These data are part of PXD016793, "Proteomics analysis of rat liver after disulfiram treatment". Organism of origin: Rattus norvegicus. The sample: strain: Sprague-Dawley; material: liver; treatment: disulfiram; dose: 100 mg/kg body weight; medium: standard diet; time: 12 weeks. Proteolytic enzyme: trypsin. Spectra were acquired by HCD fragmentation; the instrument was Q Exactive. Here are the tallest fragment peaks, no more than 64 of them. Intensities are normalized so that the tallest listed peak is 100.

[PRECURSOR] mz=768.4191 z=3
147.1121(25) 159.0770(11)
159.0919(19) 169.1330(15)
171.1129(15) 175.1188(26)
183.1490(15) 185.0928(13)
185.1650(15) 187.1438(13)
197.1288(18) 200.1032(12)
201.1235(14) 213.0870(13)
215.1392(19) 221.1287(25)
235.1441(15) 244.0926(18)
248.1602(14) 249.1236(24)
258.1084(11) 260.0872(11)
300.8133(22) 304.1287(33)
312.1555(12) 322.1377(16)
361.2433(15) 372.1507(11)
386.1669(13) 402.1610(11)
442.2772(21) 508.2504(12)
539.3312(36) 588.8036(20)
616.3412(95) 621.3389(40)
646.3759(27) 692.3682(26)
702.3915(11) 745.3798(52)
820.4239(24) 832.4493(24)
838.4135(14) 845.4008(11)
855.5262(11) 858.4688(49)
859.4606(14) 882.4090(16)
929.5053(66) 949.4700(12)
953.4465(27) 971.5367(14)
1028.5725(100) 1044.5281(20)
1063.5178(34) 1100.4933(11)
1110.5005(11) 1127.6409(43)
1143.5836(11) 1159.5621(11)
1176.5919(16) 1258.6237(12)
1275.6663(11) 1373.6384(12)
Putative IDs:
  HAAEVLAQENLVGLLEP(+15.99)INTR - 0.70
Neutral mass: 2302.235 Da
Fragment annotation: internal-GL = 171.1129, y1 = 175.1188, internal-AQ = 200.1032, internal-EN = 244.0926, internal-QE = 258.1084, internal-QEN = 372.1507, b5 = 508.2504, b11^2+ = 588.8036, y5 = 616.3412, b6 = 621.3389, b7 = 692.3682, y6 = 745.3798, b8 = 820.4239, y7 = 858.4688, b9 = 949.4700, y8 = 971.5367, y9 = 1028.5725, b10 = 1063.5178, y10 = 1127.6409, b11-NH3 = 1159.5621, b11 = 1176.5919, b12-NH3 = 1258.6237, b12 = 1275.6663